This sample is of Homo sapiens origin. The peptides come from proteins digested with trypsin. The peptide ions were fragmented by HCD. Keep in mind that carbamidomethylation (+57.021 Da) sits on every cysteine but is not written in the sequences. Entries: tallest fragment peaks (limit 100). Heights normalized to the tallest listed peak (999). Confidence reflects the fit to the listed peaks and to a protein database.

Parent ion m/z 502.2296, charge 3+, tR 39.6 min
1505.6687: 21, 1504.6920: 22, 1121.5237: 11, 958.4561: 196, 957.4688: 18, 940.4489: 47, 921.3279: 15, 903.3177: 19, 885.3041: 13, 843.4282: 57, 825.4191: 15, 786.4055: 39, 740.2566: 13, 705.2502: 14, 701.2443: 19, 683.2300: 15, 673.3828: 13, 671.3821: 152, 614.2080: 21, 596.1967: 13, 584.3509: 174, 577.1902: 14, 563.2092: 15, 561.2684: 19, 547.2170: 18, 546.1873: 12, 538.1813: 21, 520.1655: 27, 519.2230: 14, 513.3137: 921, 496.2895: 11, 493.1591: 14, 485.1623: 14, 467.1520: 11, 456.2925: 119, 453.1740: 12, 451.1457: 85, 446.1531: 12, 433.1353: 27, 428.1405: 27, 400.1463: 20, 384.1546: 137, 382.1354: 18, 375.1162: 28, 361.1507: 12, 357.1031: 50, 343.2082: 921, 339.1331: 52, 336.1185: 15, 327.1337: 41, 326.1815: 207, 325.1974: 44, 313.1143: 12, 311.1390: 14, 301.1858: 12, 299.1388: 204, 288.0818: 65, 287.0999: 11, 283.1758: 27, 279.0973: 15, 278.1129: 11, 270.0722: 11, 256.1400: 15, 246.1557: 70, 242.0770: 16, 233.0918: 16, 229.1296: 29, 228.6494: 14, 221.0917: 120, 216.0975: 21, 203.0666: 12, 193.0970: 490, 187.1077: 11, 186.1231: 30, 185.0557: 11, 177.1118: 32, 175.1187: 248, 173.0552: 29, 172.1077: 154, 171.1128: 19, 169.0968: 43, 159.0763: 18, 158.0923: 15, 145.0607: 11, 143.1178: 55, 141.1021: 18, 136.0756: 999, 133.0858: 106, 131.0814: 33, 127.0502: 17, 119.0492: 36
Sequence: GYYYN[+0.9840]GDSAGLPAR 99%
Mods: deamidation on N5; Molecular formula: C67H93N17O23; Precursor mass error: +2.6 ppm; From protein: Ubiquitin-like modifier-activating enzyme ATG7 (ATG7, O95352); Residues: 49-62; Organism: Homo sapiens; Order not fixed by the main ion series: G1-Y2
Assignments: 131.0814 [int. SA-CO], 136.0756 [Y immonium], 141.1021 [int. PA-CO], 143.1178 [int. GL-CO], 145.0607 [int. N[+0.9840]G-CO], 158.0923 [y1-NH3], 159.0763 [int. SA], 169.0968 [int. PA], 171.1128 [int. GL], 172.1077 [y3(2+)], 173.0552 [int. N[+0.9840]G], 175.1187 [y1], 185.0557 [int. DS-H2O], 193.0970 [a2], 203.0666 [int. DS], 216.0975 [int. SAG], 221.0917 [b2], 228.6494 [y4(2+)], 229.1296 [y2-NH3], 246.1557 [y2], 279.0973 [int. YN[+0.9840]], 288.0818 [int. N[+0.9840]GD], 299.1388 [int. YY-CO], 325.1974 [y3-H2O], 326.1815 [y3-NH3], 327.1337 [int. YY], 336.1185 [int. YN[+0.9840]G], 343.2082 [y3], 375.1162 [int. N[+0.9840]GDS], 384.1546 [b3], 451.1457 [int. YN[+0.9840]GD], 456.2925 [y4], 496.2895 [y5-NH3], 513.3137 [y5], 519.2230 [a4], 547.2170 [b4], 561.2684 [y11(2+)], 584.3509 [y6], 671.3821 [y7], 786.4055 [y8], 825.4191 [y9-H2O], 843.4282 [y9], 903.3177 [b8-H2O], 921.3279 [b8], 940.4489 [y10-H2O], 958.4561 [y10], 1121.5237 [y11]